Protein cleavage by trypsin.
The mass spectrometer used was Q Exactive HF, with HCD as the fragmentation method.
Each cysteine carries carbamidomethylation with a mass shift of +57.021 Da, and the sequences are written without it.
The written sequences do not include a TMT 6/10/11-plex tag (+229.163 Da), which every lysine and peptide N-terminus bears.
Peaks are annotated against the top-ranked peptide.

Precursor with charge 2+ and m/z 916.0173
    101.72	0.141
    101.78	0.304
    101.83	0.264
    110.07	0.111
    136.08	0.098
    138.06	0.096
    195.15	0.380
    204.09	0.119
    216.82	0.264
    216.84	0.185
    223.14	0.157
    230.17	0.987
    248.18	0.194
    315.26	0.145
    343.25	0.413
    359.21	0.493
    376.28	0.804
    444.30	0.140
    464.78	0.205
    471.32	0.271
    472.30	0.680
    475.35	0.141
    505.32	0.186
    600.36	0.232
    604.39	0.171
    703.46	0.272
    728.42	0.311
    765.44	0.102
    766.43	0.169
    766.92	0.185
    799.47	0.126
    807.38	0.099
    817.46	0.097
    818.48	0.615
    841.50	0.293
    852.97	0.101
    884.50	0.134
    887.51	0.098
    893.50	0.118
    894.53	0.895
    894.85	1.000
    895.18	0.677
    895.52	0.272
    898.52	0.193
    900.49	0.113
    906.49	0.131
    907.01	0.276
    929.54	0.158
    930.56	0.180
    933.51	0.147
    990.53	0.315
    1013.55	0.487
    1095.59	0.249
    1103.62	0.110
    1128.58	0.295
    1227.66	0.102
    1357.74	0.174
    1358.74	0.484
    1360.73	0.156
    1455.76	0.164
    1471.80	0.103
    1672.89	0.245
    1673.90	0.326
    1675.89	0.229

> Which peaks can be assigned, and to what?
376.28 (y_1+ +K), 505.32 (y_2+ +E), 604.39 (y_3+ +V), 703.46 (y_4+ +V), 818.48 (y_5+ +D), 933.51 (y_6+ +N(deam)), 990.53 (y_7+ +G), 1103.62 (y_8+ +L), 1360.73 (y_10+ +EQ), 343.25 (b_1+ +L), 471.32 (b_2+ +Q), 600.36 (b_3+ +E), 728.42 (b_4+ +Q), 841.50 (b_5+ +L), 898.52 (b_6+ +G), 1013.55 (b_7+ +N(deam)), 1128.58 (b_8+ +D), 1455.76 (b_11+ +VVE), 315.26 (a_1+), 907.01 (parent-H2O++), 230.17 (whole tag)

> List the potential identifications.
LQEQLGN(deam)DVVEK
Estimated probability: 99%

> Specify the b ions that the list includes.
b1, b2, b3, b4, b5, b6, b7, b8 and b11.

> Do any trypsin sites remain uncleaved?
Missed cleavages: none.